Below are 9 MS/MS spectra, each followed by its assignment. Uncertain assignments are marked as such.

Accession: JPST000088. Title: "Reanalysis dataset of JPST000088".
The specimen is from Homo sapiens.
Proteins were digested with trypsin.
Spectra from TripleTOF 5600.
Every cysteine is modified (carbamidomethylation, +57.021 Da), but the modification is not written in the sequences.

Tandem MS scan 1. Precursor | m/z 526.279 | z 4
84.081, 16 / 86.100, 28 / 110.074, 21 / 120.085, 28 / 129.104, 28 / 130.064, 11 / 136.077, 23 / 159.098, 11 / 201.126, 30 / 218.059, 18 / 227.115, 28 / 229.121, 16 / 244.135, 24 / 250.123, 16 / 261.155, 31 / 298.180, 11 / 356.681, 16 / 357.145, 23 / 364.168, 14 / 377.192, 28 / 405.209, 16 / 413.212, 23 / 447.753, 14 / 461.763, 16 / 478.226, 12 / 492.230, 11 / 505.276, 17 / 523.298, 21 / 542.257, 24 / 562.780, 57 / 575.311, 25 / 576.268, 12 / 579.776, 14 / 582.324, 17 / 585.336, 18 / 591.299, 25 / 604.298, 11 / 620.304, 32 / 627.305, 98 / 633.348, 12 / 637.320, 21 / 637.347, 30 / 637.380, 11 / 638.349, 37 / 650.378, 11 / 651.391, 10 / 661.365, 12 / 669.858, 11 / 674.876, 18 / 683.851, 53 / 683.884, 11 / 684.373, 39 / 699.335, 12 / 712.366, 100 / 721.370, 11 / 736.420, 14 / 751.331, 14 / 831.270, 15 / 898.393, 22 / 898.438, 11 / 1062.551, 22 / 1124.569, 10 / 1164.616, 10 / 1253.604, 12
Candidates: {"SRPSFHPLSDELVNYVNK": 0.90}
Calculated mass: 2101.0593 Da
Bond coverage: 10 of 17
Protein: Cathepsin B (CTSB, P07858)
Labelled peaks:
261.155 y2
523.298 y4
637.320 y5
620.304 y16+++
712.366 b6
356.681 b6++
405.209 b7++
505.276 b9++
1124.569 b10
562.780 b10++
1253.604 b11
627.305 b11++
683.851 b12++
129.104 y1-H2O
244.135 y2-NH3
638.349 y11-H2O++
227.115 b2-NH3
298.180 int(PLS)
84.081 K-NH3 immonium
86.100 L/I immonium
110.074 H immonium
136.077 Y immonium

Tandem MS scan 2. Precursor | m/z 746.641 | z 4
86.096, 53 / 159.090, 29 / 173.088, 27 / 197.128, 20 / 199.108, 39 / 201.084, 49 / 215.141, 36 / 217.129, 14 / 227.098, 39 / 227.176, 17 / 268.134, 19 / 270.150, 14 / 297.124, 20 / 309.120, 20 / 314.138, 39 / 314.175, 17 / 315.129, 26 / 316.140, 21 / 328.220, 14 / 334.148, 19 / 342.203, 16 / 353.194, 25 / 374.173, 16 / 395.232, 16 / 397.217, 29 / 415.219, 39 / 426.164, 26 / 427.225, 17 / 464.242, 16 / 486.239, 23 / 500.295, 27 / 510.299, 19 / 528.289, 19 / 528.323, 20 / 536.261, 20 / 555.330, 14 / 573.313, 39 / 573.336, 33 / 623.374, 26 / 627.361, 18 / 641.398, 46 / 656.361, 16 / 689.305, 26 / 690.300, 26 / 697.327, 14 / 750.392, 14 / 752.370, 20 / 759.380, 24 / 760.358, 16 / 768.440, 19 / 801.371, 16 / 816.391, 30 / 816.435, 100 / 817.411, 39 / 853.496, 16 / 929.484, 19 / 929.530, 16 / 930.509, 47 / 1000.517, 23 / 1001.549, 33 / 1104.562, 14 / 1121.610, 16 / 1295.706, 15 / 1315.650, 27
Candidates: {"AEITLLVQGQELPEFWEALGGEPSEIK": 0.90}
Calculated mass: 2982.5226 Da
Bond coverage: 12 of 26
Protein: Protein flightless-1 homolog (FLII, Q13045)
Labelled peaks:
573.313 y5
759.380 y7
816.391 y8
929.484 y9
1000.517 y10
1315.650 y12
201.084 b2
314.175 b3
415.219 b4
528.289 b5
641.398 b6
1295.706 b12
510.299 b5-H2O
623.374 b6-H2O
173.088 a2
328.220 int(ITL)
86.096 L/I immonium
159.090 W immonium

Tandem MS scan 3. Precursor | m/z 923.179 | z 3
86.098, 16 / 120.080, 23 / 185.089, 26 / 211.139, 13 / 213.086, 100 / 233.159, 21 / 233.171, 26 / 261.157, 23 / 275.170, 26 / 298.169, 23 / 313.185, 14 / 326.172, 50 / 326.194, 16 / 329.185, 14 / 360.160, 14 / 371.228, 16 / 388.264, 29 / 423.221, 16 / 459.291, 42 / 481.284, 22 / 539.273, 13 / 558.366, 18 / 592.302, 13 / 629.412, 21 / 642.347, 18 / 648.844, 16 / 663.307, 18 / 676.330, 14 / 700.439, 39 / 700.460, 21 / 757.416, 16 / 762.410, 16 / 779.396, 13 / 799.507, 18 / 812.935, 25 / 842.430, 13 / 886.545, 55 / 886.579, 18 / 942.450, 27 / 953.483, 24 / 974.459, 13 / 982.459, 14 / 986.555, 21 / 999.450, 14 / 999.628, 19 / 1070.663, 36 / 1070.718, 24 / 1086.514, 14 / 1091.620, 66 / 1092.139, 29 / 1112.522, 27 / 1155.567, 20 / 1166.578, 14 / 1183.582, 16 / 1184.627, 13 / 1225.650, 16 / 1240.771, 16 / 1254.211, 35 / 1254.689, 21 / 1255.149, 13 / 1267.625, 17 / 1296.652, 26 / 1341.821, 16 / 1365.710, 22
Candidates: {"LFPDIPIGYSGHETGIAISVAAVALGAK": 0.90}
Calculated mass: 2766.4956 Da
Bond coverage: 14 of 27
Protein: N-acetylneuraminate-9-phosphate synthase (NANS, Q9NR45)
Labelled peaks:
275.170 y3
388.264 y4
459.291 y5
558.366 y6
629.412 y7
700.439 y8
799.507 y9
886.545 y10
999.628 y11
1070.663 y12
1240.771 y14
1341.821 y15
1091.620 y23++
261.157 b2
371.228 y4-NH3
233.171 a2
326.172 int(PDI)
329.185 int(SVAA)
360.160 int(FPD)
86.098 L/I immonium
120.080 F immonium

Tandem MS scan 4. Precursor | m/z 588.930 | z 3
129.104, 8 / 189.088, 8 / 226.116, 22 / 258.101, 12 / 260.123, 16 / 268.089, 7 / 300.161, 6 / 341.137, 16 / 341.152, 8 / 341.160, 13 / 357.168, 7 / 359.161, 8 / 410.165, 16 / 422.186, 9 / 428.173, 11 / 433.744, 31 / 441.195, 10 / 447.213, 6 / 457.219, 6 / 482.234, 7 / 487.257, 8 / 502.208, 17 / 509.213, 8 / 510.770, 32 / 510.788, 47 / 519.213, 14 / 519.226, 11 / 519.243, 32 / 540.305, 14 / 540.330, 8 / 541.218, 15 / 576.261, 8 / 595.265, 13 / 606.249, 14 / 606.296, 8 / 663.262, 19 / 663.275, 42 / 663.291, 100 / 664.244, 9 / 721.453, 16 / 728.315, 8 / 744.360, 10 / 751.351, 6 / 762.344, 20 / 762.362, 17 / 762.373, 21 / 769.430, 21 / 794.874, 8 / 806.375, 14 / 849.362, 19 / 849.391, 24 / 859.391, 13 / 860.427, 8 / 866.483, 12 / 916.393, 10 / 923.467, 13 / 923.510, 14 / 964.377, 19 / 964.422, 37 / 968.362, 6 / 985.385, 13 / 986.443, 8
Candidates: {"TSSVSNPQDSVGSPCSR": 0.99}
Calculated mass: 1763.7744 Da
Bond coverage: 8 of 16
Protein: Paxillin (PXN, P49023)
Labelled peaks:
422.186 y3
519.243 y4
260.123 y4++
663.291 y6
762.362 y7
849.391 y8
964.422 y9
595.265 y11++
189.088 b2
576.261 b6
916.393 b9
502.208 y4-NH3
744.360 y7-H2O
359.161 int(DSVG)

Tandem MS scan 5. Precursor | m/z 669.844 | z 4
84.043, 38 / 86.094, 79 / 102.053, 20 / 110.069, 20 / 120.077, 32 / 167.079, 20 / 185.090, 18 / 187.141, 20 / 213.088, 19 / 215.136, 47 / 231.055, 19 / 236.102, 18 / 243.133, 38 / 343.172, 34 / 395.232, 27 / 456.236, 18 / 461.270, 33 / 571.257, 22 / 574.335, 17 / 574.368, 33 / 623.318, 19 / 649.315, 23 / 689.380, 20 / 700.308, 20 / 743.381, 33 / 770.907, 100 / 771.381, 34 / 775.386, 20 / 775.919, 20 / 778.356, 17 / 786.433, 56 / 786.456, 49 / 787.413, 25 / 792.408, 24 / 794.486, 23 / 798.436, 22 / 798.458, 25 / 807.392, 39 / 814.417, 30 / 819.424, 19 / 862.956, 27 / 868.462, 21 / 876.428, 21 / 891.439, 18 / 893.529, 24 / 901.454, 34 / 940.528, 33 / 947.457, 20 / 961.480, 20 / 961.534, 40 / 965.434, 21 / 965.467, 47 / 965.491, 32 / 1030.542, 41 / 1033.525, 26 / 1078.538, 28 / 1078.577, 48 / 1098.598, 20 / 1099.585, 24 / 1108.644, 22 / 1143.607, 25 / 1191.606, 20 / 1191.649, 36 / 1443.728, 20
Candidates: {"KYDLESASAILPSSAIEDPDLGSLGK": 0.90}
Calculated mass: 2675.3542 Da
Bond coverage: 10 of 25
Protein: Rab11 family-interacting protein 5 (RAB11FIP5, Q9BXF6)
Labelled peaks:
461.270 y5
689.380 y7
786.433 y8
901.454 y9
1143.607 y11
743.381 y15++
649.315 b5
807.392 b7
965.467 b9
1078.538 b10
1191.606 b11
947.457 b9-H2O
86.094 L/I immonium
102.053 E immonium

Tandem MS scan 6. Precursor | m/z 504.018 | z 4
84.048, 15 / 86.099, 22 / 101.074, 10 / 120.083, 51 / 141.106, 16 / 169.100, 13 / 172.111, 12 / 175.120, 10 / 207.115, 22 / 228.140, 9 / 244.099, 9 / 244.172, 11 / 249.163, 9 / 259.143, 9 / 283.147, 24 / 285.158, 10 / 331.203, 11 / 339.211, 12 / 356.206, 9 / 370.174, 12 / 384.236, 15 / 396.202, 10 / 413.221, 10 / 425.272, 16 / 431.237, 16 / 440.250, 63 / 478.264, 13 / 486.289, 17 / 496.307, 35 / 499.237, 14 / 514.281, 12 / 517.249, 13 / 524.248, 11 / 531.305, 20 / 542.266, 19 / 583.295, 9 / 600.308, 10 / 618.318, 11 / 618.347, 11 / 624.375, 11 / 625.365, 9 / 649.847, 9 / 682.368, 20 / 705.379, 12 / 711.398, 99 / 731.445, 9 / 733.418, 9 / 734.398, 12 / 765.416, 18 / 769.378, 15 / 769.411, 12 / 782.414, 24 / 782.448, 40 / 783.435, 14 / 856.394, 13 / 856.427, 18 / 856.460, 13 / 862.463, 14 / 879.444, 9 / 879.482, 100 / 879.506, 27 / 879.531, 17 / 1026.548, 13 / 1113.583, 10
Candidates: {"VGLNFSPGQSFPASQAHLR": 0.90}
Calculated mass: 2012.0228 Da
Bond coverage: 8 of 18
Protein: Alpha-2-macroglobulin (A2M, Q7SIH1)
Labelled peaks:
175.120 y1
496.307 y4
711.398 y6
782.414 y7
879.482 y8
440.250 y8++
1026.548 y9
1113.583 y10
618.318 b6
862.463 y8-NH3
431.237 y8-H2O++
600.308 b6-H2O
285.158 int(GLN)
370.174 int(SPGQ)
86.099 L/I immonium
120.083 F immonium

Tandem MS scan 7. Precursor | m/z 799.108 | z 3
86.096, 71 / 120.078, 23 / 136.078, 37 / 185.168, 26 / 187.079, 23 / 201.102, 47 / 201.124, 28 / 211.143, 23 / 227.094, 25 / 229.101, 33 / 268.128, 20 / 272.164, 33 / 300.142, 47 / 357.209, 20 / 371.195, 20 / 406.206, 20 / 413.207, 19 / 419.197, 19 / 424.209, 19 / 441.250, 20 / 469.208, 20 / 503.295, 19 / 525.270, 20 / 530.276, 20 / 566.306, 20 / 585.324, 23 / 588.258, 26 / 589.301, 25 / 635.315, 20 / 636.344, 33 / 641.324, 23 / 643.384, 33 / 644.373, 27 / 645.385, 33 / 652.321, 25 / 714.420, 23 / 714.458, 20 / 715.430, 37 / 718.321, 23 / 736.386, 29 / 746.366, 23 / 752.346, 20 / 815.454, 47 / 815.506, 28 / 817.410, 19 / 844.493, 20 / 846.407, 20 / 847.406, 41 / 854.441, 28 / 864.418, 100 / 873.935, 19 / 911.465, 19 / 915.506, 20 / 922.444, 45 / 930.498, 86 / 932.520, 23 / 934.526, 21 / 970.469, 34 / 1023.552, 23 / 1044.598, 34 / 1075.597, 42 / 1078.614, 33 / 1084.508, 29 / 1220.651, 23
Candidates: {"SIAESRILPLMTIGMHLSQAVK": 0.50, "another sequence or form": 0.50}
Labelled peaks:
645.385 y6
201.124 b2
272.164 b3
932.520 b17++
1075.597 b20++
86.096 L/I immonium

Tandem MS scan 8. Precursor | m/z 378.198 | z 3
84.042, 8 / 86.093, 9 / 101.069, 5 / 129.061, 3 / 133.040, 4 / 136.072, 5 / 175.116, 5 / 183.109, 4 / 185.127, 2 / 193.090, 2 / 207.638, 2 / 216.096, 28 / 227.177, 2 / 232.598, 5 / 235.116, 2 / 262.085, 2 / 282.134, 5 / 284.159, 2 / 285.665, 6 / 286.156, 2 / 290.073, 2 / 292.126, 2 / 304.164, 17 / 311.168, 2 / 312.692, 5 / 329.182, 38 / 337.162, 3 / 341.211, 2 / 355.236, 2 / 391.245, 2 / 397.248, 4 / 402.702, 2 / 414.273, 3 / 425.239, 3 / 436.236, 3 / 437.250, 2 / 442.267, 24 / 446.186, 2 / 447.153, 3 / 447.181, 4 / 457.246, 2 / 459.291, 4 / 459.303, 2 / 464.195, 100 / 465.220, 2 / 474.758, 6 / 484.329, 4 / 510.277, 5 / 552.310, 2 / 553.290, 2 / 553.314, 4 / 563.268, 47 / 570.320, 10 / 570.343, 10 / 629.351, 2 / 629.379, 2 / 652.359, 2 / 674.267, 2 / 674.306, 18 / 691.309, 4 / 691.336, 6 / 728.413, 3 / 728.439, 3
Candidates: {"TNLLQVCER": 0.99}
Calculated mass: 1131.5706 Da
Bond coverage: 7 of 8
Protein: Vinculin (VCL, P18206)
Labelled peaks:
175.116 y1
304.164 y2
464.195 y3
232.598 y3++
563.268 y4
282.134 y4++
691.309 y5
402.702 y6++
216.096 b2
329.182 b3
442.267 b4
570.320 b5
286.156 y2-H2O
446.186 y3-H2O
674.306 y5-NH3
337.162 y5-H2O++
311.168 b3-H2O
425.239 b4-NH3
552.310 b5-H2O
553.290 b5-NH3
652.359 b6-NH3
227.177 int(LL)
355.236 int(LLQ)
86.093 L/I immonium
101.069 Q immonium

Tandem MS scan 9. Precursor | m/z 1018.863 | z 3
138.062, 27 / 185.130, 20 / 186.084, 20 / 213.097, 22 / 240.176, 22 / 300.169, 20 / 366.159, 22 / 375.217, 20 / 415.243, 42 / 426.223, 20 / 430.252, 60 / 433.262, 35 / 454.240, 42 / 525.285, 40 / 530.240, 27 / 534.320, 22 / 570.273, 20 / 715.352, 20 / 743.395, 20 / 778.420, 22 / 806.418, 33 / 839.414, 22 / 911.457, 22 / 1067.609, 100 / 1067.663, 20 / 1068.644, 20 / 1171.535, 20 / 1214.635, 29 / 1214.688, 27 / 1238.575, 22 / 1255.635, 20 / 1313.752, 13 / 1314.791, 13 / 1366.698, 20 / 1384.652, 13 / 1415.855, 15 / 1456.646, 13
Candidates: {"LATFLNYMSDVEAGGATVFPDLGAAIWPK": 0.60, "another sequence or form": 0.40}
Labelled peaks:
430.252 y3
1067.609 y10
1214.635 y11
1313.752 y12
743.395 y14++
185.130 b2
1384.652 b12
525.285 y10-H2O++
415.243 b4-H2O
806.418 b7-NH3
1238.575 b11-NH3